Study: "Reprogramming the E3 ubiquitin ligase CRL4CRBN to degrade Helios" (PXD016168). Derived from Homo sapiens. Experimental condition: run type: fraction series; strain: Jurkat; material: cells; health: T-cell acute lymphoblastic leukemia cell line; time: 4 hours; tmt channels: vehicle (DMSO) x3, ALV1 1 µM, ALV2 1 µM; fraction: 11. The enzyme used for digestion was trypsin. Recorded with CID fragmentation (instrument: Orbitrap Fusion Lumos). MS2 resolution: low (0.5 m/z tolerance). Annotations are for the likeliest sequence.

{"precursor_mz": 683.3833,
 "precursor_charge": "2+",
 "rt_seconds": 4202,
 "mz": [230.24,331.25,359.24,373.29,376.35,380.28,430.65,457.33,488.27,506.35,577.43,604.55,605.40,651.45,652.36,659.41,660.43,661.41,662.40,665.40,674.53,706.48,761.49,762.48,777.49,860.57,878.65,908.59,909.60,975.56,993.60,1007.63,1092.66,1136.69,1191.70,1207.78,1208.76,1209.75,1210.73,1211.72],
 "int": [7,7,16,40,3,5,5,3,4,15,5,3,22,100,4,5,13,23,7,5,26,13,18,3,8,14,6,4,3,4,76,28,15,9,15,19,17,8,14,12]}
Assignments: 993.60 = b7, 373.29 = y3, 1007.63 = y9, 674.53 = parent-H2O 2+, 605.40 = b3, 761.49 = y7, 359.24 = b1, 1191.70 = b9, 1092.66 = b8, 506.35 = b2, 860.57 = y8, 660.43 = y6, 706.48 = b4, 777.49 = b5, 331.25 = a1, 878.65 = b6, 577.43 = a3, 975.56 = b7-H2O, 762.48 = y7 isotope
Candidate: (tmt)-Q(deam)FVTATDVVR, 0.99
Mods: a TMT 6/10/11-plex tag on the N-terminus and deamidation on Q1 | Formula: C58[13C]4H101N14[15N]O19 | Share of listed intensity explained: 57% | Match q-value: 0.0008 | Source protein: Plastin-2 (LCP1, P13796) | Precursor neutral mass: 1364.752 Da | Order taken from the database: none